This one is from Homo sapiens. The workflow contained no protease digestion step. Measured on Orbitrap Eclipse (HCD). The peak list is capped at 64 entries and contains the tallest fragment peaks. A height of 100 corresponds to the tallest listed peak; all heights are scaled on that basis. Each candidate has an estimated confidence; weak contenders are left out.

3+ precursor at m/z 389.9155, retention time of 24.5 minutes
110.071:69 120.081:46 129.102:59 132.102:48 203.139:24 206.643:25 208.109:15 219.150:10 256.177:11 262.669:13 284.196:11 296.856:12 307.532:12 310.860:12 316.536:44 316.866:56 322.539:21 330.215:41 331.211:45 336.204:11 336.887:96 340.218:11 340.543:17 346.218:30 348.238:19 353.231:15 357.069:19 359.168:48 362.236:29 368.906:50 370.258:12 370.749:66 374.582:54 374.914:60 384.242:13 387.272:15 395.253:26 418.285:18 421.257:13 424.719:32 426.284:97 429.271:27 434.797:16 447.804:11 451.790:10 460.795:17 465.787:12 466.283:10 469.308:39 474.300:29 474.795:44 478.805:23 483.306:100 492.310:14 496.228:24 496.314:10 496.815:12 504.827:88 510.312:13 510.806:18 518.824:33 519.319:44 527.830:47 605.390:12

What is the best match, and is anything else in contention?
1) RVRPLTKNAL - 99%

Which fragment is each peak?
132.102 y_1
203.139 y_2
256.177 b_2
206.643 b_3 2+
362.236 b_6 2+
426.284 b_7 2+
483.306 b_8 2+
518.824 b_9 2+
120.081 b_2-NH3 2+
395.253 b_3-NH3
492.310 b_4-NH3
605.390 b_5-NH3
353.231 b_6-H2O 2+
474.300 b_8-H2O 2+
474.795 b_8-NH3 2+
510.312 b_9-NH3 2+
384.242 precursor-NH3 3+

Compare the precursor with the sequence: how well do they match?
The computed m/z is 389.9155; the error is therefore -0.1 ppm.